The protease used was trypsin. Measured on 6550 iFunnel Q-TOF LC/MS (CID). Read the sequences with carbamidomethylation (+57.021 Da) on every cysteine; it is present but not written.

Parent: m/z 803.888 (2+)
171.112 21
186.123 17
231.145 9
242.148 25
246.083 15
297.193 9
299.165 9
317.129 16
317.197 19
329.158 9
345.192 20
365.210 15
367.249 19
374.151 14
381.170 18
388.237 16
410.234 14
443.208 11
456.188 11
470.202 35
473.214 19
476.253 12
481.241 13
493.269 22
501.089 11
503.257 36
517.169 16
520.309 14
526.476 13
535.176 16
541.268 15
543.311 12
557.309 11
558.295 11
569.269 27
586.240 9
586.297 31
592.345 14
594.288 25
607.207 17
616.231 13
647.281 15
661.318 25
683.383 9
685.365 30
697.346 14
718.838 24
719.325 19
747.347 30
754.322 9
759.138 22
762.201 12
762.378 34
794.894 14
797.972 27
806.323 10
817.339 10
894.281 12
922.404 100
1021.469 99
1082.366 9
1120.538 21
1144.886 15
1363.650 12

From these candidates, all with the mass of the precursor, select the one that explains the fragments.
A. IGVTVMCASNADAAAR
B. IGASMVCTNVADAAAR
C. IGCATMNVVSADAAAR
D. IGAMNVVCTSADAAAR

Candidate D. Number of matched b and y ions: 6 for A, 8 for B, 7 for C and 14 for D.

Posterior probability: 99%
Explained peaks: [(317.197, "y3+"), (388.237, "y4+"), (503.257, "y5+"), (661.318, "y7+"), (762.378, "y8+"), (922.404, "y9+"), (1021.469, "y10+"), (1120.538, "y11+"), (718.838, "y14++"), (747.347, "y15++"), (171.112, "b2+"), (242.148, "b3+"), (586.297, "b6+"), (685.365, "b7+"), (470.202, "b5-NH3+"), (569.269, "b6-NH3+"), (794.894, "p-H2O++"), (317.129, "int(AMN)"), (374.151, "int(GAMN)"), (473.214, "int(NVVC)")]